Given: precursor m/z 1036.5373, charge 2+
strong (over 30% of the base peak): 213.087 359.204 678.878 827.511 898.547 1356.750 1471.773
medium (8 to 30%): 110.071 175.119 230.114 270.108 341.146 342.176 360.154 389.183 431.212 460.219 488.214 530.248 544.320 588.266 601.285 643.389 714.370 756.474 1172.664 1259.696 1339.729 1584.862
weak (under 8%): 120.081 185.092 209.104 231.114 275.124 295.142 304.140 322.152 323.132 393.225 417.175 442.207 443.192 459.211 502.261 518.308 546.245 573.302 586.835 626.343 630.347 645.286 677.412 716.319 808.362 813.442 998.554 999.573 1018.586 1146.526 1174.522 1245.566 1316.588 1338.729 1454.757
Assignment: AGPDFIDPSHHAAIVGKPSR - 99%
Chemical formula: C92H142N28O27; Calculated monoisotopic mass: 2071.0599 Da; Backbone bonds with an ion: 14 of 19; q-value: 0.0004; Protein: Cobyrinate a,c-diamide synthase (cbiA, A0A558GBF0); Order taken from the database: A1-D4, G16-K17, P18-S19
Peak annotations: y1+ (175.12) | y3+ (359.20) | y5+ (544.32) | y6+ (643.39) | y7+ (756.47) | y8+ (827.51) | y9+ (898.55) | y10++ (518.31) | y11+ (1172.66) | y11++ (586.84) | y12+ (1259.70) | y12++ (630.35) | y13+ (1356.75) | y13++ (678.88) | y14+ (1471.77) | y15+ (1584.86) | b4+ (341.15) | b5+ (488.21) | b7+ (716.32) | b11+ (1174.52) | b12+ (1245.57) | y3-NH3+ (342.18) | y10-NH3+ (1018.59) | y13-H2O+ (1338.73) | y13-NH3+ (1339.73) | y14-NH3+ (1454.76) | b4-H2O+ (323.13) | a5+ (460.22) | a11+ (1146.53) | PS internal (185.09) | HA internal (209.10) | PD internal (213.09) | GPD internal (270.11) | HH internal (275.12) | PSH-H2O internal (304.14) | PSH internal (322.15) | PDF internal (360.15) | HAAI internal (393.23) | GPDF internal (417.18) | PSHH internal (459.21) | PSHHA internal (530.25) | PDFID internal (588.27) | PSHHAA internal (601.29) | imm H (110.07) | imm F (120.08)

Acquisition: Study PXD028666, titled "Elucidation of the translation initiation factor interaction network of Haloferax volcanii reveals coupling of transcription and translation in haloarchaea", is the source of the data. The sample material stems from Haloferax volcanii. Nickel-chelating Sepharose affinity eluates dialyzed, trypsin digested, C18 desalted; nanoLC on 50 cm C18 column, Orbitrap Velos Pro, data-dependent CID or HCD MS/MS; Proteome Discoverer SEQUEST search. Conditions of this sample: material: cytoplasmic extract, nickel affinity eluate; extract: His6-tag co-affinity isolation, tryptic digest. Digested with trypsin. Fragmentation was carried out by HCD, with LTQ Orbitrap Velos as the instrument.